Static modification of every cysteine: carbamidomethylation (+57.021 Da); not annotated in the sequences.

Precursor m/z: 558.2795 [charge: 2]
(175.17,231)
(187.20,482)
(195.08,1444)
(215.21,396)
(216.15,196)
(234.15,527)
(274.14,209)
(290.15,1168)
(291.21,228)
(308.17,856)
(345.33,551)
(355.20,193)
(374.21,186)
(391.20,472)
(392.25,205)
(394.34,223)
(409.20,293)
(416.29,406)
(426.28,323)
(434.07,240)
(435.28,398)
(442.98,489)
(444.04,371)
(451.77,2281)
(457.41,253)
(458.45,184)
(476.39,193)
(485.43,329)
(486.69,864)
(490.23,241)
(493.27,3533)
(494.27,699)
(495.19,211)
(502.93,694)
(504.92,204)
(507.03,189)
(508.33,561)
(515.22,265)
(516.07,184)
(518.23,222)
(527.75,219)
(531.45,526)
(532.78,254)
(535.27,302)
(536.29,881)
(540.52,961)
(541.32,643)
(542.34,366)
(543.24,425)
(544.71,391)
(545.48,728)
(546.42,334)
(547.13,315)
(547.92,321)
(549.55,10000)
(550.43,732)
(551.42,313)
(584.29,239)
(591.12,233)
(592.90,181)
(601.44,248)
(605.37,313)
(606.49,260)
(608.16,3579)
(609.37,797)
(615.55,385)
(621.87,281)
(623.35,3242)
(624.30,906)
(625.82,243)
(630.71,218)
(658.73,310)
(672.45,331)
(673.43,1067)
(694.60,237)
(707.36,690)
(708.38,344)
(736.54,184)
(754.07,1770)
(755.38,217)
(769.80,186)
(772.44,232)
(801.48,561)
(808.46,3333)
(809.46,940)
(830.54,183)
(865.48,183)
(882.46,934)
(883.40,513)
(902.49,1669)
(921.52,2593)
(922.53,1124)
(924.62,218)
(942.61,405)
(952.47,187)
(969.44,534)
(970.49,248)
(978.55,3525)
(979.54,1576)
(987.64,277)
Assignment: HGLTVDMQSK 99%
Chemical formula: C46H78N14O16S
Intensity explained: 59%
Cleavages seen: 8 of 9
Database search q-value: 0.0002
From protein: Bifunctional lysine-specific demethylase and histidyl-hydroxylase (CHLRE_07g356600v5, A0A2K3DLP9)
Organism: Chlamydomonas reinhardtii
Measured neutral mass: 1114.544 Da
Assignments: p-H2O++ at 549.55 | y5 at 608.16 | y4 at 493.27 | y9 at 978.55 | y7 at 808.46 | b6 at 623.35 | y8 at 921.52 | y9 M+1 at 979.54 | b2 at 195.08 | b3-H2O at 290.15 | y8 M+1 at 922.53 | y7 M+1 at 809.46 | b8 at 882.46 | b6 M+1 at 624.30 | b3 at 308.17 | y4 M+1 at 494.27 | y6 at 707.36 | b5 at 508.33 | b9 at 969.44 | y2 at 234.15 | b8 M+1 at 883.40 | b4-H2O at 391.20 | y6 M+1 at 708.38 | b6-H2O at 605.37 | b4 at 409.20 | b9 M+1 at 970.49 | b9-NH3 at 952.47

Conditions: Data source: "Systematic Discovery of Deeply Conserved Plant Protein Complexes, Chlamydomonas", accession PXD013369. Biological source: Chlamydomonas reinhardtii. The sample: run type: fraction series; strain: UTEX 2337 (cell wall-less); material: whole cells; extract: nuclear extract (CelLytic PN kit); method: size exclusion fractionation (BioSep-SEC-s4000), Orbitrap Fusion; fraction: 27. Peptides were generated by digestion with trypsin. Low-resolution MS/MS; allow 0.5 m/z on fragment masses.